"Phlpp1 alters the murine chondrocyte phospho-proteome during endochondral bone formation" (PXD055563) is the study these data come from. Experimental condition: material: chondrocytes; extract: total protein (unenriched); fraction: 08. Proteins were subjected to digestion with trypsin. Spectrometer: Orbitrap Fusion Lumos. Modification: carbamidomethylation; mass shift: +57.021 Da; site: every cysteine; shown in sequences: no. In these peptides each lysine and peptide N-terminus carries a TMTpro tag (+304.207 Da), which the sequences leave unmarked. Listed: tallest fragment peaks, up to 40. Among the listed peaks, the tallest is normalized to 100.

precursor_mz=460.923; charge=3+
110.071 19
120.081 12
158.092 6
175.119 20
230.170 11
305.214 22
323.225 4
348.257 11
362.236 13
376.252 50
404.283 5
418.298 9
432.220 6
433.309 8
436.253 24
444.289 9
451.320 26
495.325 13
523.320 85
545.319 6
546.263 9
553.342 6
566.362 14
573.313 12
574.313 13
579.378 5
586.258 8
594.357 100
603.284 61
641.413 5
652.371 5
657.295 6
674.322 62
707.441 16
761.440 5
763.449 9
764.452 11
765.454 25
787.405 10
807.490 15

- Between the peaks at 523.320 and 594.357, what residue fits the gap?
  Subtraction gives 71.037, which matches the residue mass of alanine (A) (71.037).

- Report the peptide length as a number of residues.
  Length: 10 residues.

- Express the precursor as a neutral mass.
  A neutral mass of 1379.747 Da follows from (m/z − 1.00728) × 3.

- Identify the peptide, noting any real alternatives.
  AFALAGNQER - 99%

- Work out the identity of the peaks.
  120.081 (imm. F) | 158.092 (y1-NH3) | 175.119 (y1) | 305.214 (intact tag) | 348.257 (a1) | 376.252 (b1) | 432.220 (y3) | 495.325 (a2) | 523.320 (b2) | 546.263 (y4) | 566.362 (a3) | 586.258 (y5-NH3) | 594.357 (b3) | 603.284 (y5) | 657.295 (y6-NH3) | 674.322 (y6) | 707.441 (b4) | 787.405 (y7)